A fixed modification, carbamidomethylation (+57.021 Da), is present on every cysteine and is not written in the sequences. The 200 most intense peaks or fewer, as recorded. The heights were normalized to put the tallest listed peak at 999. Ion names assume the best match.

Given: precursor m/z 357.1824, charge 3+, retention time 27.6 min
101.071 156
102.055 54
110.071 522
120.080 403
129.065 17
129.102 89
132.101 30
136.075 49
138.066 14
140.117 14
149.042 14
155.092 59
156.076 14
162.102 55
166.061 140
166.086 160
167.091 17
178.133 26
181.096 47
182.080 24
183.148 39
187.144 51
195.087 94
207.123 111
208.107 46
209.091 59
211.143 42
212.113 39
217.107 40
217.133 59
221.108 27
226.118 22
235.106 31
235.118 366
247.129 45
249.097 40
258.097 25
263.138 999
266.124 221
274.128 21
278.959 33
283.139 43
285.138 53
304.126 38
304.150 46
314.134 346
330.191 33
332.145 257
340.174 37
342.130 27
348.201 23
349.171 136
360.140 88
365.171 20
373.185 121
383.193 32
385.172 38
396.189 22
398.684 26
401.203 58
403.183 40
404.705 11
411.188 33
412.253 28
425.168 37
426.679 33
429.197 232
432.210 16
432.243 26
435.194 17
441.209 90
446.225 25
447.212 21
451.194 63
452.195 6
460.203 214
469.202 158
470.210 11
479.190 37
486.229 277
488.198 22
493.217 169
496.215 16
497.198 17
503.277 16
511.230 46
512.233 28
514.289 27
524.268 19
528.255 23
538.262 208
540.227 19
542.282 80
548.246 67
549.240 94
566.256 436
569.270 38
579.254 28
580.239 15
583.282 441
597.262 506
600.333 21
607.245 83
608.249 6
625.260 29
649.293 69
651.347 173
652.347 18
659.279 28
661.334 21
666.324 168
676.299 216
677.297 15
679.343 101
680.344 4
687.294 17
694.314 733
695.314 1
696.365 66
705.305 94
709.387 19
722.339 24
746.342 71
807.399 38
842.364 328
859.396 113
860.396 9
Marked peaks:
166.086	y1 +F
263.138	y2 +P
528.255	y4 +HQ
722.339	y6 +GH
859.396	y7 +H
211.143	b2 +LP
348.201	b3 +H
542.282	b5 +GH
679.343	b6 +H
340.174	b6++
807.399	b7 +Q
373.185	y3-H2O
511.230	y4-NH3
705.305	y6-NH3
842.364	y7-NH3
330.191	b3-H2O
524.268	b5-H2O
661.334	b6-H2O
183.148	a2
514.289	a5
651.347	a6
332.145	HGH internal
403.183	HHQ internal
429.197	PHGH internal
460.203	GHHQ internal
469.202	HGHH internal
566.256	PHGHH internal
694.314	PHGHHQ internal
101.071	Imm-Q
110.071	Imm-H
120.080	Imm-F
167.091	y1 iso1
470.210	HGHH internal iso1
512.233	y4-NH3 iso1
652.347	a6 iso1
680.344	b6 iso1
695.314	PHGHHQ internal iso1
860.396	y7 iso1
Suggested sequence: LPHGHHQPF
Assignment confidence: 99%
Mods: none; Chemical formula: C50H68N16O11; Mass error: +0.0 ppm; Bonds covered: 6 of 8; Protein: F-box only protein 21 (FBXO21, O94952); Neutral mass: 1068.525 Da

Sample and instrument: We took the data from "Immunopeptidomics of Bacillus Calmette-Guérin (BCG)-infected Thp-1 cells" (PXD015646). Sample details: organism: Homo sapiens infected with Mycobacterium bovis BCG; strain: THP-1; material: macrophage-like cells (PMA-differentiated); treatment: infection with BCG-GFP; extract: HLA class I-bound peptides (W6/32 immunoprecipitation); fraction: pooled even HPLC fractions. No protease digestion was performed before the peptides were measured. Source instrument: Orbitrap Fusion Lumos.